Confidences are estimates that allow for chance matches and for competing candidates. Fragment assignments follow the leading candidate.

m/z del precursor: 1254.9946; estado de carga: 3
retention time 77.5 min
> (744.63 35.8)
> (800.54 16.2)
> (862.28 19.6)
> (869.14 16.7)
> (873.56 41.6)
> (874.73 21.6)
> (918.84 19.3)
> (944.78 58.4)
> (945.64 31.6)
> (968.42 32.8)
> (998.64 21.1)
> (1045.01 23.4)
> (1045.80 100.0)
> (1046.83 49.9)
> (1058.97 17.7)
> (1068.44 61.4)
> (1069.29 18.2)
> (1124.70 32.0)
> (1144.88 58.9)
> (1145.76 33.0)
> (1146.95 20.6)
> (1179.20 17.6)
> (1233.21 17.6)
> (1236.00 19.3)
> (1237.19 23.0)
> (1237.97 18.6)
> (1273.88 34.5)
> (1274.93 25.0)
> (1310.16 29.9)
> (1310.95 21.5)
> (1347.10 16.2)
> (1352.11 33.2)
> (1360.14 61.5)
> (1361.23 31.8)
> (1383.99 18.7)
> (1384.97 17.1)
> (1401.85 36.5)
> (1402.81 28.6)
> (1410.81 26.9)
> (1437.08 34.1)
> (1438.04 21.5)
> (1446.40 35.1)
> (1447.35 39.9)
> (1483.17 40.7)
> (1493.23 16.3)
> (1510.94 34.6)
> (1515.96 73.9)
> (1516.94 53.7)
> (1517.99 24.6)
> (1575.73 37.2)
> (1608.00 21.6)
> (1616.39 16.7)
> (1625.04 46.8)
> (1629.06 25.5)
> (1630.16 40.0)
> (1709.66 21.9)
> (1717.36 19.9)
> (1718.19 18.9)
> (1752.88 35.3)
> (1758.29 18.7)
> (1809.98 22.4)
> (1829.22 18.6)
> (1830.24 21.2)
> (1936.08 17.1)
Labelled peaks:
744.63  y(7)
800.54  b(8)
862.28  b(17)^2
873.56  y(8)
874.73  y(8) M+1
918.84  b(18)^2
944.78  y(9)
945.64  y(9) M+1
968.42  b(19)^2
998.64  b(10)
1045.80  y(10)
1046.83  y(10) M+1
1068.44  b(21)^2
1124.70  b(22)^2
1144.88  y(11)
1145.76  y(11) M+1
1179.20  y(34)^3
1273.88  y(12)
1274.93  y(12) M+1
1360.14  b(26)^2
1401.85  y(13)
1402.81  y(13) M+1
1437.08  b(28)-18^2
1515.96  y(14)
1516.94  y(14) M+1
1608.00  b(16)
1629.06  y(15)
1717.36  b(33)^2
1752.88  b(34)^2
1758.29  y(16)
1829.22  y(17)
1830.24  y(17) M+1
Match: LN(+0.98)GGAMRVPTPNVSLVDLVAELNQEVTAEEVNAALK (85%); LNGGAMR(+0.98)VPTPNVSLVDLVAELNQEVTAEEVNAALK (5%)
Positional isomers that this scan does not fully resolve.
Modified residues: deamidation on N2
Elemental formula: C162H272N44O56S
Calculated mass: 3761.9510 Da
Error: +2.9 ppm
Bond coverage: 19 of 35
From protein: Glyceraldehyde-3-phosphate dehydrogenase 1 (gapA, P09124)
Protein positions: 227-262
Residues the ladder does not order: L1-N2, G3-V8, P9-T10, P11-V16, E30-A33, L35-K36

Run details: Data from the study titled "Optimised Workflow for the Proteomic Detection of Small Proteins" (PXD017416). The sample analysed here came from Bacillus subtilis subsp. subtilis str. 168. Sample conditions: strain: 168 trp+; material: cells (intracellular proteins); extract: Lys-C digest; method: LTQ Orbitrap Elite, CID. Dissociation method: CID. Expect fragment mass errors of up to 0.5 m/z.